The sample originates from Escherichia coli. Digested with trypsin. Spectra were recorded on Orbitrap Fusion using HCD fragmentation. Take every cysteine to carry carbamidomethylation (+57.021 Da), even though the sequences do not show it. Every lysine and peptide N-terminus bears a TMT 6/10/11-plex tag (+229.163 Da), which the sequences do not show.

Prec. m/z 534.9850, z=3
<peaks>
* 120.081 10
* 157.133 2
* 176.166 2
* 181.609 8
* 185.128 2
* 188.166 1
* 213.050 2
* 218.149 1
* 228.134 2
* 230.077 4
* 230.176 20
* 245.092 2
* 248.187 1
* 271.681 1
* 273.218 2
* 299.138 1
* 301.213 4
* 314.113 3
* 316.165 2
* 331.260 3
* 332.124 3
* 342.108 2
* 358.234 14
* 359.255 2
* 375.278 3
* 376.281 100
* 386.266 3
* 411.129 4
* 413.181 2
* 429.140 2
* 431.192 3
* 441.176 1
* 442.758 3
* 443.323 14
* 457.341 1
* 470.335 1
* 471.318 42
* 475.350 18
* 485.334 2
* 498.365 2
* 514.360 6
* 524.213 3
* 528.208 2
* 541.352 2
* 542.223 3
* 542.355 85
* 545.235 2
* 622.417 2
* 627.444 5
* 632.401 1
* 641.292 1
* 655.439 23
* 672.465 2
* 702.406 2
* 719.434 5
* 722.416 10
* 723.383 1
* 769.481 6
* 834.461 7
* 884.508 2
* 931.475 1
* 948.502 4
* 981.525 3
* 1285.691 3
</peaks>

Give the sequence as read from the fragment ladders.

The precursor sits at m/z 534.9850 with charge 3+, so the neutral mass is 1601.933 Da.

In the y series, reading runs from the C-terminus and begins at water plus a proton (19.018):
y1 376.281: +357.263 = K(+229.16)
y2 475.350: +99.069 = V
y3 622.417: +147.067 = F
y4 719.434: +97.017 = N(-17.03)
y5 834.461: +115.027 = D
y6 948.502: +114.041 = N
Taking the last y ion from MH+ leaves 654.44 = residues left unassigned

b-ion ladder, read starting at the N-terminus, from a single proton (1.007):
b1 301.213: +300.206 = A with the terminal +229.16
b2 358.234: +57.021 = G
b3 471.318: +113.084 = L/I
b4 542.355: +71.037 = A
b5 655.439: +113.084 = L/I
b6 769.481: +114.042 = N
b7 884.508: +115.027 = D
b8 981.525: +97.017 = N(-17.03)
Taking water and the last b ion from MH+ leaves 603.40 = residues left unassigned

Spectrum assigned to AGIALNDN(-17.03)FVK (calc. 1601.918 Da). The masses do not tell L from I, so that choice is not read from the ladders.

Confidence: 0.90
Fragment ions:
  120.08 imm. F
  157.13 int IA-CO
  185.13 int IA
  213.05 int DN(-17.03)
  228.13 int LN
  230.08 int ND
  245.09 int N(-17.03)F
  273.22 a1+
  301.21 b1+
  358.23 b2+
  359.26 y1-NH3+
  376.28 y1+
  443.32 a3+
  457.34 y2-H2O+
  471.32 b3+
  475.35 y2+
  514.36 a4+
  542.36 b4+
  622.42 y3+
  627.44 a5+
  655.44 b5+
  702.41 y4-NH3+
  719.43 y4+
  769.48 b6+
  834.46 y5+
  884.51 b7+
  931.48 y6-NH3+
  948.50 y6+
  981.53 b8+
  1285.69 y10-NH3+